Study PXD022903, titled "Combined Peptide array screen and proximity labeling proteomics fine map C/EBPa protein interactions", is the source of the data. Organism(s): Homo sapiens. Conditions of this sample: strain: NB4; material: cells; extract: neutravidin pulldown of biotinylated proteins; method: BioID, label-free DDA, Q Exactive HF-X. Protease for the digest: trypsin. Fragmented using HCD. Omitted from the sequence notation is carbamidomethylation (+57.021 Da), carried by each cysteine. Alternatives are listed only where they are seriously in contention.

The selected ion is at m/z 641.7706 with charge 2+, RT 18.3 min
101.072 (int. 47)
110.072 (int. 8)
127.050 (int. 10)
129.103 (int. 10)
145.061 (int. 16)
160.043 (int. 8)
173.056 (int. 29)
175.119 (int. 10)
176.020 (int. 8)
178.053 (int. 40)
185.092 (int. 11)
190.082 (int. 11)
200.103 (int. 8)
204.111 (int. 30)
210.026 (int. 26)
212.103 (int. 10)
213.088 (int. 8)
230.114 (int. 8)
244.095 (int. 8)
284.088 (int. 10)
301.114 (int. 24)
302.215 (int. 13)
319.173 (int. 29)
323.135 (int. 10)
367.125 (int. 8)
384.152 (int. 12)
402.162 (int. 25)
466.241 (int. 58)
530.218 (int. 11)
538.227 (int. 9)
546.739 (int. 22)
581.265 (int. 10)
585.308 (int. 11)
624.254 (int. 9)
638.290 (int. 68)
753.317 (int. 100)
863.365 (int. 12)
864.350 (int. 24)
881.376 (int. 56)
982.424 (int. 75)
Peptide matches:
1. GDQTQDGDFGSR (0.99)
PTMs: none | Formula: C50H75N17O23 | Monoisotopic mass: 1281.5222 Da | Intensity explained: 73% | Cleavages seen: 9 of 11 | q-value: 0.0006 | From protein: U4/U6.U5 tri-snRNP-associated protein 1 (SART1, O43290) | Position in protein: 427-438 | Taxon: Homo sapiens | Precursor neutral mass: 1281.527 Da
Labelled peaks: imm. Q = 101.07; a_2 = 145.06; b_2 = 173.06; y_1 = 175.12; int. QT-H2O = 212.10; int. QT = 230.11; int. DQ = 244.10; b_3-NH3 = 284.09; b_3 = 301.11; y_3 = 319.17; b_4-H2O = 384.15; b_4 = 402.16; y_4 = 466.24; b_5 = 530.22; y_10-H2O++ = 546.74; y_5 = 581.27; y_6 = 638.29; y_7 = 753.32; y_8-H2O = 863.37; y_8-NH3 = 864.35; y_8 = 881.38; y_9 = 982.42